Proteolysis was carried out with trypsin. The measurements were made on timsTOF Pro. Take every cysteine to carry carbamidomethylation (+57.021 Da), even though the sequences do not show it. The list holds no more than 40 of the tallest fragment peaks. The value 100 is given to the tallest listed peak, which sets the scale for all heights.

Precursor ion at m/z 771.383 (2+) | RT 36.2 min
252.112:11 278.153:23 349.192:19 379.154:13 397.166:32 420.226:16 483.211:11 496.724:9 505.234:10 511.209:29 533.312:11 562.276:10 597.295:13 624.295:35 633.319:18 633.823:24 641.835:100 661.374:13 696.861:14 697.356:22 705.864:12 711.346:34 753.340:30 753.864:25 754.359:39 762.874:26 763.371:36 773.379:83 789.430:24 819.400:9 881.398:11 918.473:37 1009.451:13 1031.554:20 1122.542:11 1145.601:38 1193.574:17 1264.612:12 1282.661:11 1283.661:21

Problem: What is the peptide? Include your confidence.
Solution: MQHNLEQQLAAMK
Confidence: 99%

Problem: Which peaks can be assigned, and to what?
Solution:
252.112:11 [int HN] 278.153:23 [y2+] 349.192:19 [y3+] 379.154:13 [b3-H2O+] 397.166:32 [b3+] 420.226:16 [y4+] 483.211:11 [a4+] 496.724:9 [b8-NH3++] 505.234:10 [b8++] 511.209:29 [b4+] 533.312:11 [y5+] 562.276:10 [unassigned] 597.295:13 [b10++] 624.295:35 [b5+] 633.319:18 [y11-NH3++] 633.823:24 [y11-NH3++ isotope] 641.835:100 [y11++] 661.374:13 [y6+] 696.861:14 [y12-H2O++] 697.356:22 [y12-NH3++] 705.864:12 [y12++] 711.346:34 [unassigned] 753.340:30 [b6+] 753.864:25 [unassigned] 754.359:39 [unassigned] 762.874:26 [precursor-NH3++] 763.371:36 [precursor-NH3++ isotope] 773.379:83 [unassigned] 789.430:24 [y7+] 819.400:9 [unassigned] 881.398:11 [b7+] 918.473:37 [y8+] 1009.451:13 [b8+] 1031.554:20 [y9+] 1122.542:11 [b9+] 1145.601:38 [y10+] 1193.574:17 [b10+] 1264.612:12 [b11+] 1282.661:11 [y11+] 1283.661:21 [unassigned]

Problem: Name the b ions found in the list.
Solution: b3, b4, b5, b6, b7, b8, b9, b10 and b11.

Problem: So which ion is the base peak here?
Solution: Identity of m/z 641.835: y11++ - the last 11 residues (HNLEQQLAAMK), charge 2+.

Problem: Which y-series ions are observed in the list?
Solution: y2, y3, y4, y5, y6, y7, y8, y9, y10, y11 and y12.